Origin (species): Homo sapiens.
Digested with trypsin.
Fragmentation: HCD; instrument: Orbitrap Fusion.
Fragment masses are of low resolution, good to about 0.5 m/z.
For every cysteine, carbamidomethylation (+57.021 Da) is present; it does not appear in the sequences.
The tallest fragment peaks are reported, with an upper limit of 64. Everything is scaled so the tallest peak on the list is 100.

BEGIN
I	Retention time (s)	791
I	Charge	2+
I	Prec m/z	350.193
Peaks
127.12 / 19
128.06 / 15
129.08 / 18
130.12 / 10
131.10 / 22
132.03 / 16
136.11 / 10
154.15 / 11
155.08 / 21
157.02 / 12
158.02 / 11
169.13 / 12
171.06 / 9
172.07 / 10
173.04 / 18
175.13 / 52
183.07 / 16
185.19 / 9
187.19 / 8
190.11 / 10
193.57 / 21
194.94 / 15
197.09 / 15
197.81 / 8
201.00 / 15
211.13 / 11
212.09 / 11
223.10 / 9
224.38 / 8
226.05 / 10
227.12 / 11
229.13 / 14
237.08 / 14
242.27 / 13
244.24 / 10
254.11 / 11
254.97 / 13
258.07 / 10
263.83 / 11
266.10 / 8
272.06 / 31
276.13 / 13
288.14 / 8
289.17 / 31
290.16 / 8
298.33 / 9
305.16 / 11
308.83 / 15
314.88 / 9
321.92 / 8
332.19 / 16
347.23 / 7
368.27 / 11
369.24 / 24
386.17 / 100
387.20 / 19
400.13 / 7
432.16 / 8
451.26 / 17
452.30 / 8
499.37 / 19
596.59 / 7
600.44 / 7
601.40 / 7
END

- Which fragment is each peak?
  m/z 173.04: a2
m/z 175.13: y1
m/z 183.07: b2-H2O
m/z 201.00: b2
m/z 272.06: y3-NH3
m/z 289.17: y3
m/z 386.17: y4
m/z 387.20: y4 iso1
m/z 499.37: y5

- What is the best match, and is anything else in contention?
  EALPGGR
Chance of being right: 0.90

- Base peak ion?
  m/z 386.17: y4, the last 4 residues (PGGR), charge 1+.

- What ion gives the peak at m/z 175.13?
  The signal at m/z 175.13 corresponds to y1, namely the last residue (R), charge 1+.

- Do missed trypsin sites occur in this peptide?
  No missed sites.

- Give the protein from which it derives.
  Nuclear receptor subfamily 0 group B member 1 (NR0B1, P51843), residues 185 to 191.